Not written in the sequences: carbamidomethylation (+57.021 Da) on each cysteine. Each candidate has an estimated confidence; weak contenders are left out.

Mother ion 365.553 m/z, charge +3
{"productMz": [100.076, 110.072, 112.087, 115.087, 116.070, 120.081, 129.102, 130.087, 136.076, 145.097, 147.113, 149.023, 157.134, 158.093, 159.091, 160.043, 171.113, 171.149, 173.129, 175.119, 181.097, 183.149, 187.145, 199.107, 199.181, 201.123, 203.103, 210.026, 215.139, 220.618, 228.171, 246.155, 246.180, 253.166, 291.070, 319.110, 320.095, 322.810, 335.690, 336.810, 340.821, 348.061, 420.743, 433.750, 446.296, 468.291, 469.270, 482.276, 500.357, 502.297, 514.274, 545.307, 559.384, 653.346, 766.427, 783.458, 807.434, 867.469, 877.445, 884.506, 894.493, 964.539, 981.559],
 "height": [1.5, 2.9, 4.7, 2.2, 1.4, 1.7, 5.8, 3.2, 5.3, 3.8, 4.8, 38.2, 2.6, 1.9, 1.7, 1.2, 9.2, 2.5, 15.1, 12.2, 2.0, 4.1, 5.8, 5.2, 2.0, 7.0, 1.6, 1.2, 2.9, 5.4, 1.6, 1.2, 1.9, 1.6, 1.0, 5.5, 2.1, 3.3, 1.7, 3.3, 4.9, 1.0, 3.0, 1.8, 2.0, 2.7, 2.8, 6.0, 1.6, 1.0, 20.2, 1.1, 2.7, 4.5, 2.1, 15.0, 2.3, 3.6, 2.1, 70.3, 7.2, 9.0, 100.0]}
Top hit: IPTIRPGNAR (confidence 99%)
Modifications: none
Calculated monoisotopic mass: 1093.6356 Da
Bonds covered: 7 of 9
Neutral mass: 1093.637 Da
Peaks accounted for:
| m/z | ion |
|---|---|
| 112.087 | immonium R-NH3 |
| 158.093 | y1-NH3+ |
| 171.113 | internal-PT-CO |
| 175.119 | y1+ |
| 181.097 | internal-PT-H2O |
| 183.149 | a2+ |
| 187.145 | internal-TI-CO |
| 199.107 | internal-PT |
| 215.139 | internal-TI |
| 246.155 | y2+ |
| 335.690 | y6++ |
| 433.750 | y8-H2O++ |
| 468.291 | internal-PTIR |
| 482.276 | y9-H2O++ |
| 514.274 | y5+ |
| 653.346 | y6-NH3+ |
| 766.427 | y7-NH3+ |
| 783.458 | y7+ |
| 884.506 | y8+ |
| 964.539 | y9-NH3+ |
| 981.559 | y9+ |

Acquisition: The sample was digested using trypsin. Acquisition was done on Orbitrap Fusion. Fragments with a clear isotope pattern were recalculated as singly charged ions.